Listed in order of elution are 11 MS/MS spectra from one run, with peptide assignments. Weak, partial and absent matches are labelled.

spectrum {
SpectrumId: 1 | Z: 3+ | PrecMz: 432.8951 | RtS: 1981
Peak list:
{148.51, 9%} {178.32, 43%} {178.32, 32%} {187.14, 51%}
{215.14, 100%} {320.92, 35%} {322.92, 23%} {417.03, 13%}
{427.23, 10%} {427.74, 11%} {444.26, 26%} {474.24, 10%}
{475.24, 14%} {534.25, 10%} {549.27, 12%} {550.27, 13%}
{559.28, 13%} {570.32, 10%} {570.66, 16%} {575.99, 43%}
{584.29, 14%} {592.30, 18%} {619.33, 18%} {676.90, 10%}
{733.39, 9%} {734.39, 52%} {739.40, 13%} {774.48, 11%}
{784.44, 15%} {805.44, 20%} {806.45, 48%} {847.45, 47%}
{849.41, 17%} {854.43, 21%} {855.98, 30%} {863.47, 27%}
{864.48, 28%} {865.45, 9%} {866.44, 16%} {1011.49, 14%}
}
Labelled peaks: y10^2 = 592.30, z6 = 739.40, z7 +D = 854.43, b4 = 427.23, c4 = 444.26, c5 +D = 559.28, c9 = 1011.49, c10^2 +R = 584.29
ID: IGQQDFAAYRK, probability 90%
PTMs: none
Mass error: +1.0 ppm
Explained intensity: 14%
Cleavages seen: 5 of 10
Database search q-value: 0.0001

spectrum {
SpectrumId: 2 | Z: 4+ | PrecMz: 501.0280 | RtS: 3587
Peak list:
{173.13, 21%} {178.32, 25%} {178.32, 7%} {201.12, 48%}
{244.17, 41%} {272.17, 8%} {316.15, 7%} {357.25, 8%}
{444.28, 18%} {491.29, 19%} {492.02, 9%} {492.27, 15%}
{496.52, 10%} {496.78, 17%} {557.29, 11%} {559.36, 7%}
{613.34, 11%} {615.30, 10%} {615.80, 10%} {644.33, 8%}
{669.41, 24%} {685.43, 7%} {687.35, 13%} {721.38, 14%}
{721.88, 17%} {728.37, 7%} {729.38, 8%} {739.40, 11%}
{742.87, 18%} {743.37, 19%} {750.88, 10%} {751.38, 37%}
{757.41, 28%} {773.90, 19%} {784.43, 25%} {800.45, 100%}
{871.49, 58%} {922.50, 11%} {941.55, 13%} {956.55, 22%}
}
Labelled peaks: y5 = 559.36, z5^2 = 272.17, b14^2 = 721.88, c15^2 = 773.90, c18^2 +LIA = 922.50, precursor-H2O^4 = 496.52, precursor-NH3^4 = 496.78
ID: VDHSSPPRPPLSTASLIAR, probability 60%; else none of these, probability 40%
Another precursor seems to contribute: SIDQISLPK [z=2] - b2 = 201.12, y2 = 244.17, b3 = 316.15, y3 = 357.25, y4 = 444.28, b5 = 557.29, b6 = 644.33, y6 = 685.43, b7 = 757.41, y7 = 800.45

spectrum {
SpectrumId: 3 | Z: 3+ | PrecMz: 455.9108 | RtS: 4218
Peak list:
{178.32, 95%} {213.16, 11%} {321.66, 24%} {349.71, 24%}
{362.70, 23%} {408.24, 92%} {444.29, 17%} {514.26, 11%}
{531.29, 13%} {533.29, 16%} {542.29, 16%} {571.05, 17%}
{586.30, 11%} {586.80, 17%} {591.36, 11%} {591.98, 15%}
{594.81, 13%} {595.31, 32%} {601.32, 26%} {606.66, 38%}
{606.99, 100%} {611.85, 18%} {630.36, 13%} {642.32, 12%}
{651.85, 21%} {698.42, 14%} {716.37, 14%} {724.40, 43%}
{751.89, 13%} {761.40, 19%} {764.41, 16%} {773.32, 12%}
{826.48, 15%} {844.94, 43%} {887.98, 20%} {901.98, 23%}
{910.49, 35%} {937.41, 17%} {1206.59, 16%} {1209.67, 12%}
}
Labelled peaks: y6 = 724.40, y6^2 = 362.70, b4 = 514.26, b5 +Q = 642.32, b5^2 = 321.66, c4 = 531.29
ID: REDLQPVFSFK, probability 60%; else none of these, probability 40%

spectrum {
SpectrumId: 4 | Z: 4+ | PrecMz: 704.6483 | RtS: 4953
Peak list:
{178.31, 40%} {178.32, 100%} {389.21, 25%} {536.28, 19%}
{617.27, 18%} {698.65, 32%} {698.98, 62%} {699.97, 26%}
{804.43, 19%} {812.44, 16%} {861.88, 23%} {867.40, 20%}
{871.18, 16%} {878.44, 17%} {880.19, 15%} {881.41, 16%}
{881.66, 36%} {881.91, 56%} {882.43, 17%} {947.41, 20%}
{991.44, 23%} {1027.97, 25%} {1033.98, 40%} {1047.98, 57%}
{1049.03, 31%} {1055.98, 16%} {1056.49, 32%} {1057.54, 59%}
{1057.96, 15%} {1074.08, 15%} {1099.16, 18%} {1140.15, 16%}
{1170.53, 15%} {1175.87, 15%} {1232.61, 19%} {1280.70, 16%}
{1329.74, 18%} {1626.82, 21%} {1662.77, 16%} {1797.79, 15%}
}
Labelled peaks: y15^2 = 812.44, z15^2 = 804.43, z20^2 = 1074.08, c25^2 = 1329.74
ID: IQLGQLKPGEKLPSESTIVLEHGVSR, probability 60%; else none of these, probability 40%

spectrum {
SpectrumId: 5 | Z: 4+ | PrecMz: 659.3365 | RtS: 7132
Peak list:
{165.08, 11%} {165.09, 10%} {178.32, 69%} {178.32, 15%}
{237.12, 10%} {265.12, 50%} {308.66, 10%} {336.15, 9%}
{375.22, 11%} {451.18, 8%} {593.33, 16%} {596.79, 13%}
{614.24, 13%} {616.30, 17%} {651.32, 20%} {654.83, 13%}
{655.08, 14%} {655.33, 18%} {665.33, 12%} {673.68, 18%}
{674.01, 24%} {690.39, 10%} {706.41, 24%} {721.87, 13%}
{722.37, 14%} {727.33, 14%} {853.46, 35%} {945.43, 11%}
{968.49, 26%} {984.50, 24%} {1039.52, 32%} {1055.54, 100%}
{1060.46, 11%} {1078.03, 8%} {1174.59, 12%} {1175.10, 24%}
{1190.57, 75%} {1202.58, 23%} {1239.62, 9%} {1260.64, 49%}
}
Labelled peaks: y5 = 616.30, y5^2 = 308.66, y12^2 = 721.87, b6 = 665.33, b11^2 = 596.79, b18^3 = 673.68, c21^2 = 1174.59, precursor-H2O^4 = 654.83, precursor-NH3^4 = 655.08, precursor-NH3^4 M+1 = 655.33, b18^3 M+1 = 674.01, y12^2 M+1 = 722.37, c21^2 M+1 = 1175.10
ID: DLVHAEEADLVIFNHTLTPSQER, probability 60%; else none of these, probability 40%
Another precursor seems to contribute: TYADYLFADLK [z=2] - b2 = 265.12, b3 = 336.15, y3 = 375.22, b4 = 451.18, y5 = 593.33, b5 = 614.24, y6 = 706.41, b6 = 727.33, b8 = 945.43, y8 = 984.50, y9 = 1055.54, b9 = 1060.46

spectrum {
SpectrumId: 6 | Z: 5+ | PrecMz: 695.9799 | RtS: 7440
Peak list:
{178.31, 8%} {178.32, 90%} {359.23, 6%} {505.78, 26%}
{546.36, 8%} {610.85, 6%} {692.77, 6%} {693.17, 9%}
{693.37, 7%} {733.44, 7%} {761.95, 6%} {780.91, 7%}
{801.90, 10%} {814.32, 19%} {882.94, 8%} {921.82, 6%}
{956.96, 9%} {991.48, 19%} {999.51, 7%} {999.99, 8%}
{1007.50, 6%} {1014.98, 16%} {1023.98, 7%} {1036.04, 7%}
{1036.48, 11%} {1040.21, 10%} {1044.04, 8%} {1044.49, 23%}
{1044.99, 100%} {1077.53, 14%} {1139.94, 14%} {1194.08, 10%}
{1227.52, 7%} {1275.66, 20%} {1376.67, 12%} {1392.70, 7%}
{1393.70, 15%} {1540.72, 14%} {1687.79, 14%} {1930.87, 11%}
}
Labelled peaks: z24^2 = 1376.67, z27^3 +RPI = 1040.21, c3 +LID = 359.23, c9^2 = 546.36
ID: LIDRPIRPLFPEGFM(+15.99)NEVQVVC(+57.02)TVVSTSKK, probability 60%; else none of these, probability 40%

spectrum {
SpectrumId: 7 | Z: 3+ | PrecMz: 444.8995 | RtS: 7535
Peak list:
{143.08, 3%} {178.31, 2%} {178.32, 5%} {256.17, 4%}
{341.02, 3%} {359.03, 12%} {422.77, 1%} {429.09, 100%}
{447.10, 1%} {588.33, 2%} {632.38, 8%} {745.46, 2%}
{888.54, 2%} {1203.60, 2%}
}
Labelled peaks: y5 = 588.33, c11 = 1203.60
ID: NDLASLMEALQK, probability 60%; else none of these, probability 40%

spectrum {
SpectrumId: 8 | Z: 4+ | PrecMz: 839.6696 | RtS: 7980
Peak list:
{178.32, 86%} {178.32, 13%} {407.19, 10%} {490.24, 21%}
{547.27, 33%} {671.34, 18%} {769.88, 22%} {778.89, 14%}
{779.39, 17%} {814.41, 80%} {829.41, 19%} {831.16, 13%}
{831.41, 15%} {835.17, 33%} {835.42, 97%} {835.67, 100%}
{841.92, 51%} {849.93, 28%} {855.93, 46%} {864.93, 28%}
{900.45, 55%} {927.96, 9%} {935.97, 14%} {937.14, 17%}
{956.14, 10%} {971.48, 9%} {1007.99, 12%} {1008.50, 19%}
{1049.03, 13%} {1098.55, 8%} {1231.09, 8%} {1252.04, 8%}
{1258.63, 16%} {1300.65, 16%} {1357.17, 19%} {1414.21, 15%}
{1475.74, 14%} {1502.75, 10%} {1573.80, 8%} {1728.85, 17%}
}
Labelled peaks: y4 = 490.24, y5 +G = 547.27, y16^2 = 814.41, y17^2 +A = 849.93, y18^2 +T = 900.45, y19^2 +A = 935.97, y21^2 +GS = 1007.99, z17^2 = 841.92, z19^2 +AT = 927.96, z20^2 +S = 971.48, z30^2 = 1475.74, b17 = 1728.85, c3 +EYP = 407.19, c14 = 1502.75, c15 +A = 1573.80, precursor-H2O^4 = 835.17, precursor-NH3^4 = 835.42, precursor-NH3^4 M+1 = 835.67, y21^2 M+1 = 1008.50
ID: EYPNVNIQIQAAGSATAPPALTEGTSNLGPMSR, probability 90%
PTMs: none
Mass error: -0.6 ppm
Explained intensity: 60%
Cleavages seen: 9 of 32
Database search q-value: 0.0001

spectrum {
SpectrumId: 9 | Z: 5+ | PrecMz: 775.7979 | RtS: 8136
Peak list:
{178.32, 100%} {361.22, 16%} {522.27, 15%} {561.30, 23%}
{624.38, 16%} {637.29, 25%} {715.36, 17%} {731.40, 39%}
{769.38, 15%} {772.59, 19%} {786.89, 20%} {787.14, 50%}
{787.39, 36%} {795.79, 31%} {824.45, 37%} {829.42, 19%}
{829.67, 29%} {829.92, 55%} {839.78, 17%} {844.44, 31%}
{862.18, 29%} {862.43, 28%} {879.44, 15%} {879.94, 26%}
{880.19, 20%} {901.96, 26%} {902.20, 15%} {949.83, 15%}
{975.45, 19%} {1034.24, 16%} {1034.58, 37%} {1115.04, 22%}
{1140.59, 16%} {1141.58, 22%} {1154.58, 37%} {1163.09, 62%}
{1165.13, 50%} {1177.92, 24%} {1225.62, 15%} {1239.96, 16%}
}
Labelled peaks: y3 +SVR = 361.22, y5 +EA = 561.30, y7 +GI = 731.40, z21^2 = 1115.04, c6 = 624.38, c15^2 = 824.45, c33^3 = 1177.92, c35^3 +SV = 1239.96
ID: SVLHLGLPDVYVEHAKPAQMLAEC(+57.02)GLDEAGIEASVR, probability 60%; else none of these, probability 40%

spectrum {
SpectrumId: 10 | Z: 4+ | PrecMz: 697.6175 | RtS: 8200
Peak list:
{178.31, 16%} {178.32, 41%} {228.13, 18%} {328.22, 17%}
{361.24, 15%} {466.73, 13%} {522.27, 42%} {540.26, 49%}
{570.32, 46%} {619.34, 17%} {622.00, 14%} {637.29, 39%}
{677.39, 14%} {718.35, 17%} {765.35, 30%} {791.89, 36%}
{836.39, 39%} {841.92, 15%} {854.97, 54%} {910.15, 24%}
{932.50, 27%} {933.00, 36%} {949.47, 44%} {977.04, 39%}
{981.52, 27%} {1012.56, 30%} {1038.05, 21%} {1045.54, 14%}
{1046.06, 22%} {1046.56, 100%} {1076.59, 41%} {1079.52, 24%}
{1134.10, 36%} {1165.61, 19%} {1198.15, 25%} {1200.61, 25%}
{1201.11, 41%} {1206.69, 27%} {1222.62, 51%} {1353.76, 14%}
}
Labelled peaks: y3 +TLK = 361.24, y15^2 = 854.97, y15^3 = 570.32, y16^3 +F = 619.34, z11 = 1206.69, z12 +F = 1353.76, z12^2 = 677.39, z17^2 = 977.04, z18^2 +A = 1012.56, z19^2 +Q = 1076.59, z20^2 +D = 1134.10, z21^2 +K = 1198.15, b8^2 = 466.73, b9 +F = 1079.52, b9^2 = 540.26, c4 = 522.27, c5 +D = 637.29, c6 +Q = 765.35, c7 +A = 836.39, c8 +L = 949.47, c12^2 = 718.35, c13^2 +F = 791.89, c21^2 = 1222.62
ID: FDNKDQALFPNQFVNVHLLADTLK, probability 90%
PTMs: none
Mass error: +0.6 ppm
Explained intensity: 61%
Cleavages seen: 10 of 23
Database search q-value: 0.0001

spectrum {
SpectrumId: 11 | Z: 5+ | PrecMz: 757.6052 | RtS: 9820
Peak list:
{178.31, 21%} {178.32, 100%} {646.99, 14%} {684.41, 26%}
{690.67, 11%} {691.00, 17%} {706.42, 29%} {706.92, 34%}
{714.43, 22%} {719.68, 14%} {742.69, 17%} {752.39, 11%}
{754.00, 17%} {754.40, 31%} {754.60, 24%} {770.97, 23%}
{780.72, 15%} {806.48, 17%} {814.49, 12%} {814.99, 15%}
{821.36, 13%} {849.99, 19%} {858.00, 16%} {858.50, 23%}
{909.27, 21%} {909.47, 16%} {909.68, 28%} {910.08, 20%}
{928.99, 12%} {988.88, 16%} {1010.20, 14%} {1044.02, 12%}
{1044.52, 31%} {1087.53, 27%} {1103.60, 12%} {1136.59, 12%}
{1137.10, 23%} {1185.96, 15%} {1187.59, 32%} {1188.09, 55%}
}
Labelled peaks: y13^2 = 714.43, y14^2 +I = 770.97, y15^2 +S = 814.49, y16^2 +S = 858.00, z13^2 = 706.42, z15^2 +SI = 806.48, z16^2 +S = 849.99, z27^3 = 988.88, z31^3 = 1103.60, c8 = 821.36, c19^2 = 1044.02, c20^2 +S = 1087.53, c22^2 +SI = 1187.59, c33^3 = 1185.96, precursor-H2O^5 = 754.00, z13^2 M+1 = 706.92, y15^2 M+1 = 814.99, y16^2 M+1 = 858.50, c22^2 M+1 = 1188.09
ID: ALC(+57.02)DMAAARPQPIPVFAEMSSINPVIVLPQALHAR, probability 60%; else none of these, probability 40%

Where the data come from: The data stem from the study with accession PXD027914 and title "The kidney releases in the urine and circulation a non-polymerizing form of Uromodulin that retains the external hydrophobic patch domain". Sample details: organism: Homo sapiens; method: Orbitrap Fusion Lumos, trypsin digest, EThcD. Protease used: trypsin. Fragmentation technique: EThcD.